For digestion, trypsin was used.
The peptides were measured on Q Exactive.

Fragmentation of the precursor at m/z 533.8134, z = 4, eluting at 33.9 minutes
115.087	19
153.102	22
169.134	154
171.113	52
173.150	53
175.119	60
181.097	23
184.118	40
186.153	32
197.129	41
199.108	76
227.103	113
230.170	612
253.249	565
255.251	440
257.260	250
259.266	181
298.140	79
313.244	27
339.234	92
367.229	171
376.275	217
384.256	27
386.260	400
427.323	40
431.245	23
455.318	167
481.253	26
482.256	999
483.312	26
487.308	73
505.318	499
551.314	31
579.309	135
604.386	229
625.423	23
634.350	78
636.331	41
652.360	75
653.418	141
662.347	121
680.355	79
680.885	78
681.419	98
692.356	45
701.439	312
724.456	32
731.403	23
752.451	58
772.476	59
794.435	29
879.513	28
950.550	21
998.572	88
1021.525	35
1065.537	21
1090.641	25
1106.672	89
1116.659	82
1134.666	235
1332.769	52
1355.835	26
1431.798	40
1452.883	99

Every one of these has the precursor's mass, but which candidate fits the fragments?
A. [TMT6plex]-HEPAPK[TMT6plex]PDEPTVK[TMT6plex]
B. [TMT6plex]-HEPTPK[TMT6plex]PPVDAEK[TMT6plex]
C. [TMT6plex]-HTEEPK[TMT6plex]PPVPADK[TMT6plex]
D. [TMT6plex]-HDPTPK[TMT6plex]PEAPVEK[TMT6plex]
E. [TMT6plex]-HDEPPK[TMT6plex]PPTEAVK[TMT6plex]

[TMT6plex]-HDPTPK[TMT6plex]PEAPVEK[TMT6plex], option D. The counts of b and y ions that match are 3 for A, 4 for B, 3 for C, 16 for D and 4 for E.

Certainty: secure, 99%
Ions assigned: 482.26 b2 | 230.17 cleaved tag | 505.32 y2 | 701.44 y4 | 1134.67 b6 | 604.39 y3 | 376.28 y1 | 367.23 b1 | 455.32 internal-PK[TMT6plex] | 169.13 internal-PV-CO | 653.42 internal-PTPK[TMT6plex] | 579.31 b3 | 662.35 b4-H2O | 227.10 internal-PE | 1452.88 y9 | 339.23 a1 | 1106.67 a6 | 998.57 y7 | 1116.66 b6-H2O | 298.14 internal-PEA | 680.36 b4 | 680.89 b8^2 | 199.11 internal-PT | 652.36 a4 | 487.31 y2-H2O | 772.48 y5 | 752.45 internal-PK[TMT6plex]PEA | 171.11 internal-PT-CO | 197.13 internal-PV | 184.12 b1^2 | 427.32 internal-PK[TMT6plex]-CO | 1431.80 b9 | 551.31 a3 | 879.51 internal-PTPK[TMT6plex]PE | 1355.84 y8 | 181.10 internal-PT-H2O